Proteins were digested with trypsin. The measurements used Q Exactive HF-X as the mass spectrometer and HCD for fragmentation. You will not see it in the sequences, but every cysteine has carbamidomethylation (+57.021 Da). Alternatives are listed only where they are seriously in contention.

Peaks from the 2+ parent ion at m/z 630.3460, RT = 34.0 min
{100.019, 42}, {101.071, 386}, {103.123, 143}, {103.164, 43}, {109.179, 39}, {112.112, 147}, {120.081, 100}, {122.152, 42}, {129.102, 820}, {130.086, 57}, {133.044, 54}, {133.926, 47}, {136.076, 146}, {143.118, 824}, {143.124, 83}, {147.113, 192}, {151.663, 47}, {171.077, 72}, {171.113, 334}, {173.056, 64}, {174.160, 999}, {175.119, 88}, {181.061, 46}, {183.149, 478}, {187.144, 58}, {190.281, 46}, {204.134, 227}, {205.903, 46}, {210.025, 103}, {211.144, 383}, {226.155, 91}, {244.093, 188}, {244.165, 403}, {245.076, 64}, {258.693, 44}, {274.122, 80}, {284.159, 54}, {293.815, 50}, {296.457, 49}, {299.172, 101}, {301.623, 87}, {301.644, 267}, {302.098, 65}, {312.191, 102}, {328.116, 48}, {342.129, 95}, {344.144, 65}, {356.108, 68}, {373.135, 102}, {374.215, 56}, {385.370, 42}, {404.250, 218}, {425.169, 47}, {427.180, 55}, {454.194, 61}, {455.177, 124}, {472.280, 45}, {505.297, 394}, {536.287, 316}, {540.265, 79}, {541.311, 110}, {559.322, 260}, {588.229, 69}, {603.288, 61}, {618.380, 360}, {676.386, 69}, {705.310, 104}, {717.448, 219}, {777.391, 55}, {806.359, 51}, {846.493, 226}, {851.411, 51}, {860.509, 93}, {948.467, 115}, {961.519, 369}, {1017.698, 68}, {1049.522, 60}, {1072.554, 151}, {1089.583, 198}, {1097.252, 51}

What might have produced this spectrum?
AVQDEVITSLGK - near certain, 99%

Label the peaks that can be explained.
147.11 -> y1 +K, 204.13 -> y2 +G, 404.25 -> y4 +SL, 505.30 -> y5 +T, 618.38 -> y6 +I, 717.45 -> y7 +V, 846.49 -> y8 +E, 961.52 -> y9 +D, 1089.58 -> y10 +Q, 171.11 -> b2 +AV, 299.17 -> b3 +Q, 129.10 -> y1-H2O, 130.09 -> y1-NH3, 1072.55 -> y10-NH3, 536.29 -> y10-H2O²⁺, 143.12 -> a2, 344.14 -> int. DEV, 373.14 -> int. QDE, 101.07 -> immonium Q

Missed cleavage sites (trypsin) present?
Missed cleavages: none.